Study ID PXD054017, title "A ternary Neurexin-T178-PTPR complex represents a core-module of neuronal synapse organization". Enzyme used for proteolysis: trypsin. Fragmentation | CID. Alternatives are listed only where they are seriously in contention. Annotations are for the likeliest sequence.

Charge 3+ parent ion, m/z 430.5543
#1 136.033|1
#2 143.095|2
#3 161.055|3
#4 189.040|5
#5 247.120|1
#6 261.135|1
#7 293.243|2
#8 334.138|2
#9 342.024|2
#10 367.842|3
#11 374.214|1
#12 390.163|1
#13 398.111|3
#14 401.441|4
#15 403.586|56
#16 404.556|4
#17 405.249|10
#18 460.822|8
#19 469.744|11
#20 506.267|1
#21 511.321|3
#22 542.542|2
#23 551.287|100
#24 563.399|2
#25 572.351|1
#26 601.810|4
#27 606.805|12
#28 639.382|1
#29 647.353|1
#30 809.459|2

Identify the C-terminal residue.
Lysine, K.

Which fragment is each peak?
551.287	y9++
469.744	y8++
405.249	y7++
601.810	y10++
334.138	b3-H2O
809.459	y7
639.382	y5
506.267	b9-H2O++

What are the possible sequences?
STYEGLQHLNK (99%)

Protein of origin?
Protein FAM81A (Fam81a, Q3UXZ6, Mus musculus), residues 149 to 159.

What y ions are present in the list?
y5, y7, y8, y9 and y10.

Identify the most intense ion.
m/z 551.287 is labelled y9++, which refers to the last 9 residues (YEGLQHLNK), charge 2+.

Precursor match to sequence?
Error -0.1 ppm vs. calculated m/z 430.5543.